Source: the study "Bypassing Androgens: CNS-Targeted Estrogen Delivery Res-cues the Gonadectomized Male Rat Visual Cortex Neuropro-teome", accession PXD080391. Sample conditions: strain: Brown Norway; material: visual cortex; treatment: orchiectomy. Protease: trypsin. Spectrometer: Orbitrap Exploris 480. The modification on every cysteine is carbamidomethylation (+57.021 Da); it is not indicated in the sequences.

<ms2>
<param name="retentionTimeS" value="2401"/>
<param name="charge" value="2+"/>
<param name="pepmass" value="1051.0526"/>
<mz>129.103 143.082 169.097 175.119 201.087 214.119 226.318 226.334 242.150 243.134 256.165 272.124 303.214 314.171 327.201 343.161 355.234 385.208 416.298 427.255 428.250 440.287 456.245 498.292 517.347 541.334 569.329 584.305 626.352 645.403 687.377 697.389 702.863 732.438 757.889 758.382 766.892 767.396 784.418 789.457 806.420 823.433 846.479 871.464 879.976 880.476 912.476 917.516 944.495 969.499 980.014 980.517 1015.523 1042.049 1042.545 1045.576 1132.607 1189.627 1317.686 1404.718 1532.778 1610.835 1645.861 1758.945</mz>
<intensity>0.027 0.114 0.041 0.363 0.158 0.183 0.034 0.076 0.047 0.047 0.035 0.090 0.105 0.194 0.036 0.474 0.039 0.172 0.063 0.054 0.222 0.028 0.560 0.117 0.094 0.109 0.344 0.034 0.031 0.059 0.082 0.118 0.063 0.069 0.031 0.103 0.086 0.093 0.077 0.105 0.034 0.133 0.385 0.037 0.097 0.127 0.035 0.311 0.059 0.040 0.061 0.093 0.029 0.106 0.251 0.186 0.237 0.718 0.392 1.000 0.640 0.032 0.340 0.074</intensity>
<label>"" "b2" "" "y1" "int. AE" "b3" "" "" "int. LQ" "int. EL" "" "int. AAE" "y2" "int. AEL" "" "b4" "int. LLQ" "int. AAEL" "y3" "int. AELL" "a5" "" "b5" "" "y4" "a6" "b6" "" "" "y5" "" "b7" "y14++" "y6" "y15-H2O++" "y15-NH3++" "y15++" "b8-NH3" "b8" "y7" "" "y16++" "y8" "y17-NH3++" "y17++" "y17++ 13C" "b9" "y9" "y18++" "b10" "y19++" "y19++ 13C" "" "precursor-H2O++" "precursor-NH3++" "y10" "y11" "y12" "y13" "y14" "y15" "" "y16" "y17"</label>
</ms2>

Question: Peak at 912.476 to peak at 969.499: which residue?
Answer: A difference of 57.023 is observed; it matches glycine (G), residue mass 57.021.

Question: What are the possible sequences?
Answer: {"AAAELLQSQGSQAGGSQTLKR": 0.99}

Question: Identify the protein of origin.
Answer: Septin (Septin6, A0A8I6AA08), residues 401 to 421.

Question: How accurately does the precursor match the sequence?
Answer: m/z calculated: 1051.0534. Resulting error: -0.8 ppm.